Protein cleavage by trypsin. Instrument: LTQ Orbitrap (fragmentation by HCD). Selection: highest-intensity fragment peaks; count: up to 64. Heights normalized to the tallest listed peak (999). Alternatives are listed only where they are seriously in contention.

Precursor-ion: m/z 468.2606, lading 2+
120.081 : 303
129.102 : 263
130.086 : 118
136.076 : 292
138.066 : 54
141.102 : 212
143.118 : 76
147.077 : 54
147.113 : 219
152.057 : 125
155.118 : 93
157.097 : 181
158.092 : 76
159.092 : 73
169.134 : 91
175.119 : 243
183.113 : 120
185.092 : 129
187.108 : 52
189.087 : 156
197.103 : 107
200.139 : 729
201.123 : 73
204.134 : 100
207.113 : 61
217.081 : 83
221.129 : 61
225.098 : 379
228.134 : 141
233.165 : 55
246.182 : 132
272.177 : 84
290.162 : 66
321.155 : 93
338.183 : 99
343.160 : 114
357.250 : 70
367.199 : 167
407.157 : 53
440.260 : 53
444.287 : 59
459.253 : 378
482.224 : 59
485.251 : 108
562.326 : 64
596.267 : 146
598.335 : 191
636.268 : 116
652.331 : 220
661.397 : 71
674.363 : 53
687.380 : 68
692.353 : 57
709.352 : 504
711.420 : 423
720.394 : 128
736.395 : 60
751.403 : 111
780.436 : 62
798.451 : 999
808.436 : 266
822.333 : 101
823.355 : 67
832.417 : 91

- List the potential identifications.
  HSLIFYR (0.98)

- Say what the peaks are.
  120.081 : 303 Imm-F
129.102 : 263 unknown
130.086 : 118 unknown
136.076 : 292 Imm-Y
138.066 : 54 unknown
141.102 : 212 unknown
143.118 : 76 unknown
147.077 : 54 unknown
147.113 : 219 unknown
152.057 : 125 unknown
155.118 : 93 unknown
157.097 : 181 unknown
158.092 : 76 y(1)-NH3
159.092 : 73 unknown
169.134 : 91 unknown
175.119 : 243 y(1)
183.113 : 120 unknown
185.092 : 129 unknown
187.108 : 52 unknown
189.087 : 156 unknown
197.103 : 107 a(2)
200.139 : 729 unknown
201.123 : 73 unknown
204.134 : 100 unknown
207.113 : 61 unknown
217.081 : 83 unknown
221.129 : 61 unknown
225.098 : 379 b(2)
228.134 : 141 unknown
233.165 : 55 unknown
246.182 : 132 unknown
272.177 : 84 unknown
290.162 : 66 unknown
321.155 : 93 y(2)-NH3
338.183 : 99 b(3)
343.160 : 114 unknown
357.250 : 70 unknown
367.199 : 167 unknown
407.157 : 53 unknown
440.260 : 53 unknown
444.287 : 59 unknown
459.253 : 378 prec-H2O++
482.224 : 59 unknown
485.251 : 108 y(3)
562.326 : 64 unknown
596.267 : 146 unknown
598.335 : 191 b(5)
636.268 : 116 unknown
652.331 : 220 unknown
661.397 : 71 unknown
674.363 : 53 unknown
687.380 : 68 unknown
692.353 : 57 unknown
709.352 : 504 unknown
711.420 : 423 y(5)
720.394 : 128 unknown
736.395 : 60 unknown
751.403 : 111 unknown
780.436 : 62 y(6)-H2O
798.451 : 999 y(6)
808.436 : 266 unknown
822.333 : 101 unknown
823.355 : 67 unknown
832.417 : 91 unknown

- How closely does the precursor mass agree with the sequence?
  m/z (calc) = 468.2585; error = +4.4 ppm.

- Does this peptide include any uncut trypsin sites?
  No missed cleavages.